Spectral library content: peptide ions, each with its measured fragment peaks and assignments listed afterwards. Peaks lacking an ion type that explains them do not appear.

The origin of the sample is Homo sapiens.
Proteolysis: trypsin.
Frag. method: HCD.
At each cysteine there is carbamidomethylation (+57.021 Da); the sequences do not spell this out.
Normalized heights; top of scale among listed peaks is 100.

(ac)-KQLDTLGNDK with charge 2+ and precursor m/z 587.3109
129.10 : 64% "y1-H2O"
130.09 : 32% "y1-NH3"
143.12 : 19% "a1"
147.11 : 46% "y1"
171.11 : 78% "b1"
229.12 : 6% "int LD"
244.13 : 10% "y2-H2O"
245.11 : 6% "y2-NH3"
262.14 : 47% "y2"
281.16 : 10% "b2-H2O"
282.14 : 22% "b2-NH3"
299.17 : 20% "b2"
312.15 : 13% "int LDT-H2O"
330.17 : 16% "int LDT"
359.15 : 16% "y3-NH3"
376.18 : 28% "y3"
394.25 : 6% "b3-H2O"
400.18 : 7% "int LGND"
412.25 : 9% "b3"
416.18 : 17% "y4-NH3"
433.20 : 88% "y4"
493.25 : 7% "y9-H2O++"
510.26 : 13% "b4-NH3"
527.28 : 8% "b4"
546.29 : 32% "y5"
578.30 : 7% "precursor-H2O++"
578.80 : 33% "precursor-NH3++"
610.32 : 8% "b5-H2O"
611.30 : 20% "b5-NH3"
628.33 : 10% "b5"
630.30 : 6% "y6-NH3"
647.33 : 49% "y6"
745.34 : 7% "y7-NH3"
762.36 : 61% "y7"
781.40 : 13% "b7-NH3"
798.43 : 4% "b7"
875.45 : 100% "y8"
985.49 : 13% "y9-H2O"
986.48 : 40% "y9-NH3"
1003.50 : 38% "y9"
Match confidence: 99%

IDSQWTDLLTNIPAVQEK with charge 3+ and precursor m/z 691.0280
101.07 : 19% "imm Q"
102.06 : 16% "imm E"
129.10 : 22% "y1-H2O"
130.09 : 7% "y1-NH3"
147.11 : 10% "y1"
159.09 : 12% "imm W"
201.12 : 15% "a2"
229.12 : 21% "b2"
258.15 : 6% "y2-H2O"
268.17 : 10% "int PAV"
276.16 : 5% "y2"
299.17 : 3% "int AVQ"
329.18 : 3% "int LTN"
330.16 : 3% "int TDL"
331.13 : 6% "int DSQ"
336.19 : 17% "y6++"
357.18 : 3% "int VQE"
386.20 : 13% "y3-H2O"
387.19 : 16% "y3-NH3"
396.22 : 15% "int NIPA"
404.21 : 8% "y3"
426.20 : 5% "b4-H2O"
444.21 : 2% "b4"
503.29 : 16% "y4"
525.26 : 7% "int PAVQE"
574.32 : 9% "y5"
630.30 : 3% "b5"
653.37 : 3% "y6-H2O"
654.34 : 2% "y6-NH3"
671.37 : 100% "y6"
846.36 : 12% "b7"
898.49 : 6% "y8"
941.44 : 3% "b8-H2O"
959.45 : 9% "b8"
999.55 : 5% "y9"
Match confidence: 99%

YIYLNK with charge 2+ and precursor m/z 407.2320
129.10 : 34% "y1-H2O"
130.09 : 4% "y1-NH3"
136.08 : 98% "imm Y"
147.11 : 9% "y1"
244.13 : 6% "y2-NH3"
249.16 : 100% "a2"
261.16 : 44% "y2"
277.16 : 27% "b2"
374.24 : 15% "y3"
537.31 : 82% "y4"
650.39 : 8% "y5"
Match confidence: 90%
Competing matches: YIYINK 5%

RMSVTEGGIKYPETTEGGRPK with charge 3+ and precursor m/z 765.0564
129.10 : 76% "y1-H2O"
136.08 : 16% "imm Y"
147.11 : 1% "y1"
199.11 : 2% "int PE-CO"
227.10 : 8% "int PE"
242.18 : 2% "int IK"
244.16 : 4% "y2"
261.12 : 2% "int YP"
514.31 : 11% "y5"
521.27 : 2% "b10-H2O++"
527.76 : 2% "y10-NH3++"
536.27 : 32% "y10++"
575.29 : 2% "b5"
602.81 : 19% "b11-H2O++"
611.81 : 52% "b11++"
617.80 : 14% "y11++"
643.34 : 6% "y6"
660.34 : 3% "b12++"
681.84 : 5% "y12++"
682.35 : 6% "y12++ isotope"
704.35 : 10% "b6"
744.40 : 10% "y7"
759.04 : 5% "precursor-H2O+++"
759.38 : 10% "precursor-NH3+++"
766.86 : 6% "b14-NH3++"
795.40 : 2% "y15++"
818.38 : 23% "b8"
845.44 : 19% "y8"
903.47 : 27% "a9"
914.43 : 2% "b9-NH3"
931.46 : 57% "b9"
974.49 : 10% "y9"
1053.51 : 5% "y10-H2O"
1054.51 : 7% "y10-NH3"
1059.55 : 26% "b10"
1071.54 : 100% "y10"
1205.60 : 2% "b11-NH3"
1216.57 : 2% "y11-H2O"
1217.59 : 2% "y11-NH3"
1222.62 : 13% "b11"
1234.60 : 24% "y11"
1362.68 : 5% "y12"
Match confidence: 99%

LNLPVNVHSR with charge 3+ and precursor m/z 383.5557
110.07 : 2% "imm H"
169.13 : 34% "int PV-CO"
175.12 : 4% "y1"
183.15 : 3% "int LP-CO"
197.13 : 19% "int PV"
200.14 : 57% "a2"
211.11 : 15% "b2-NH3"
211.14 : 5% "int LP"
214.12 : 3% "int VN"
228.13 : 50% "b2"
262.15 : 8% "y2"
270.15 : 5% "y7+++"
306.66 : 7% "y5++"
311.17 : 11% "int PVN"
341.22 : 4% "b3"
356.20 : 11% "y6++"
395.72 : 3% "y7-H2O++"
399.21 : 22% "y3"
404.73 : 100% "y7++"
410.24 : 3% "int PVNV"
461.27 : 9% "y8++"
498.28 : 13% "y4"
612.32 : 56% "y5"
711.39 : 42% "y6"
808.44 : 59% "y7"
Match confidence: 99%